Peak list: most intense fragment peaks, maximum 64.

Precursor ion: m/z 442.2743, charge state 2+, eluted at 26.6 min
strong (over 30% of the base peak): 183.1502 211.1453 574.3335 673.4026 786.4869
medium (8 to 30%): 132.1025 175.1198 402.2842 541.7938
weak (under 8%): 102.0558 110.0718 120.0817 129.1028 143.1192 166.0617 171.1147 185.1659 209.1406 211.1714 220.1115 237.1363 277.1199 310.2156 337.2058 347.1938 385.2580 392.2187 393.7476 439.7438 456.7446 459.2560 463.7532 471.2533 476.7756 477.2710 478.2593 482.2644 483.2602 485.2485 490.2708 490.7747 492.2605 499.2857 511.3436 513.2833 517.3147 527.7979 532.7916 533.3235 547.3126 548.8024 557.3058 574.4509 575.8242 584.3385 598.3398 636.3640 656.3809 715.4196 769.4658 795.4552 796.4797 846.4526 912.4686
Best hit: PLVGDVKR
Confidence: near certain
Also possible: n/a
Calculated mass: 882.5287 Da
Error: +6.0 ppm
Cleavages seen: 6 of 7
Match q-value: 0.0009
Order taken from the database: V6-K7
Assigned peaks: 175.1198 (y1), 183.1502 (a2), 211.1453 (b2), 310.2156 (b3), 337.2058 (y6²⁺), 385.2580 (y3-NH3), 393.7476 (y7²⁺), 402.2842 (y3), 482.2644 (b5), 517.3147 (y4), 557.3058 (y5-NH3), 574.3335 (y5), 656.3809 (y6-NH3), 673.4026 (y6), 769.4658 (y7-NH3), 786.4869 (y7)

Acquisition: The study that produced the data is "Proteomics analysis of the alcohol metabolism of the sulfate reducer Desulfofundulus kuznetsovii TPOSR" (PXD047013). Biological source: Desulfofundulus sp. TPOSR. The sample: strain: TPOSR (DSM 110707); genome: GCF_011393055.1; material: cells; treatment: methanol (20 mM) as electron donor; time: mid-exponential phase. Proteins were digested with trypsin. Peptides were fragmented with HCD and the spectra were recorded on Orbitrap Exploris 480.